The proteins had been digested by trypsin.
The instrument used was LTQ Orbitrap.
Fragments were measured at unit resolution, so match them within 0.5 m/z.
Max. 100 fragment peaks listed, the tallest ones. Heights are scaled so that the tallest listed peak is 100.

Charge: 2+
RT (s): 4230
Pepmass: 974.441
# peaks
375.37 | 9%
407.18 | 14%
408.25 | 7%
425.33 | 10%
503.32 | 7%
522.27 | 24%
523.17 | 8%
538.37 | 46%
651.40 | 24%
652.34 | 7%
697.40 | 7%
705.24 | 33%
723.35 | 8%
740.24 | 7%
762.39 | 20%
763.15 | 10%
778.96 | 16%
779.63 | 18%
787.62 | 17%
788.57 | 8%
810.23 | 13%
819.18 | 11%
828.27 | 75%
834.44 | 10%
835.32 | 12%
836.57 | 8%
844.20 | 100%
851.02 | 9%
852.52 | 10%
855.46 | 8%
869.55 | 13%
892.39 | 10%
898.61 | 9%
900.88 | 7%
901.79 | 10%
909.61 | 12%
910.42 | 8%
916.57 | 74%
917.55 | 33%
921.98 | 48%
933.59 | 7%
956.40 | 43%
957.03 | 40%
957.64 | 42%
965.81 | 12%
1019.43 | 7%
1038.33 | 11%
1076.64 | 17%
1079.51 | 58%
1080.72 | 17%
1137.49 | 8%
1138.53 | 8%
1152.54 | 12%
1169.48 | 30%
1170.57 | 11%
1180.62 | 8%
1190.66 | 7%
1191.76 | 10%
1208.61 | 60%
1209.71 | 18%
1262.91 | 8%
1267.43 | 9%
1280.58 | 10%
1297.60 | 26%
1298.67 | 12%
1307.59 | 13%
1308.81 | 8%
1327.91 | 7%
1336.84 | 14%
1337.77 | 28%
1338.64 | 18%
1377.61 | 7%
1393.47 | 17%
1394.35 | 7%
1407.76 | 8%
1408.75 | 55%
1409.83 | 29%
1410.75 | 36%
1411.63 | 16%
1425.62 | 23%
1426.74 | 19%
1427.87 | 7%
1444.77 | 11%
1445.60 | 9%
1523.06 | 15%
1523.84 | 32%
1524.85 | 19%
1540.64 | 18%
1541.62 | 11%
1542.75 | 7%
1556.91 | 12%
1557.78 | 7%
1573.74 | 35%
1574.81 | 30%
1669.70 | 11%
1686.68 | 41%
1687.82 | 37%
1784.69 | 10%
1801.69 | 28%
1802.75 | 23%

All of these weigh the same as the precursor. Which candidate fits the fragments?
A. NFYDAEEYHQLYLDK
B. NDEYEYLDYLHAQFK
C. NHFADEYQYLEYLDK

(A)
Compare the matched b and y ions: 24 for A, 8 for B and 12 for C.

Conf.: very strong, 99%
Matched peaks: 375.37 [y3], 407.18 [b3-H2O], 425.33 [b3], 522.27 [b4-H2O], 538.37 [y4], 651.40 [y5], 652.34 [y5 M+1], 705.24 [y11^2], 723.35 [b6-NH3], 740.24 [b6], 762.39 [y12^2 or y6-NH3], 779.63 [y6], 787.62 [b12^2], 844.20 [y13^2 or b13^2], 852.52 [b7-NH3], 869.55 [b7], 898.61 [y7-H2O], 916.57 [y7], 917.55 [y7 M+1], 965.81 [precursor-H2O^2], 1079.51 [y8], 1152.54 [b9-NH3], 1169.48 [b9], 1170.57 [b9 M+1], 1190.66 [y9-H2O], 1208.61 [y9], 1209.71 [y9 M+1], 1280.58 [b10-NH3], 1297.60 [b10], 1298.67 [b10 M+1], 1337.77 [y10], 1338.64 [y10 M+1], 1408.75 [y11], 1409.83 [y11 M+1], 1410.75 [b11], 1411.63 [b11 M+1], 1523.84 [y12], 1524.85 [y12 M+1], 1573.74 [b12], 1574.81 [b12 M+1], 1669.70 [b13-NH3 or y13-NH3], 1686.68 [y13 or b13], 1784.69 [b14-NH3], 1801.69 [b14], 1802.75 [b14 M+1]